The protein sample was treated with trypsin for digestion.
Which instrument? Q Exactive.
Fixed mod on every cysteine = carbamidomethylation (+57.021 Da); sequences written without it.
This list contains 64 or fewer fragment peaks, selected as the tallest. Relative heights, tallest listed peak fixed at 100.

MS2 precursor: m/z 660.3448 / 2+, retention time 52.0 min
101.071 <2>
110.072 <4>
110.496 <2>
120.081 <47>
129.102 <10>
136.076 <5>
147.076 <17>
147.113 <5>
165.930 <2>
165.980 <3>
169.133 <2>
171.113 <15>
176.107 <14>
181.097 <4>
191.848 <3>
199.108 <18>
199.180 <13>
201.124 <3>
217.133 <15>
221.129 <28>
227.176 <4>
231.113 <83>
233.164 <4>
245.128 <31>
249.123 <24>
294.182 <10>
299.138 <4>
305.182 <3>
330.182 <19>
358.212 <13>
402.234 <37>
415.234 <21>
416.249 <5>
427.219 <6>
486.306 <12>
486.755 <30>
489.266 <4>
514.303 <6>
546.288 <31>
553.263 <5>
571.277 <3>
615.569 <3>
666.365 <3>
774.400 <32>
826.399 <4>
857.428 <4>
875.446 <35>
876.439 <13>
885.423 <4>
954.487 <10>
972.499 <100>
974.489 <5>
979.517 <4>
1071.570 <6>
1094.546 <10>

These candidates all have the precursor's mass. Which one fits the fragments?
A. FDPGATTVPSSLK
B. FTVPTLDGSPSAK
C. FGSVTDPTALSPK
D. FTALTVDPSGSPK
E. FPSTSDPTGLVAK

It is B, FTVPTLDGSPSAK. The matched b and y ions number 1 for A, 11 for B, 1 for C, 3 for D and 2 for E.

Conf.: confident
Labelled peaks: immonium F (120.081) | y_1-H2O (129.102) | y_1 (147.113) | internal PT-CO (171.113) | internal PT-H2O (181.097) | internal PT (199.108) | y_2-NH3 (201.124) | a_2 (221.129) | b_2-H2O (231.113) | b_2 (249.123) | y_3 (305.182) | b_3-H2O (330.182) | y_4 (402.234) | internal PTLD (427.219) | y_10²⁺ (486.755) | y_5 (489.266) | b_5 (546.288) | b_7 (774.400) | y_9-H2O (857.428) | y_9 (875.446) | y_10-H2O (954.487) | y_10 (972.499) | y_11 (1071.570)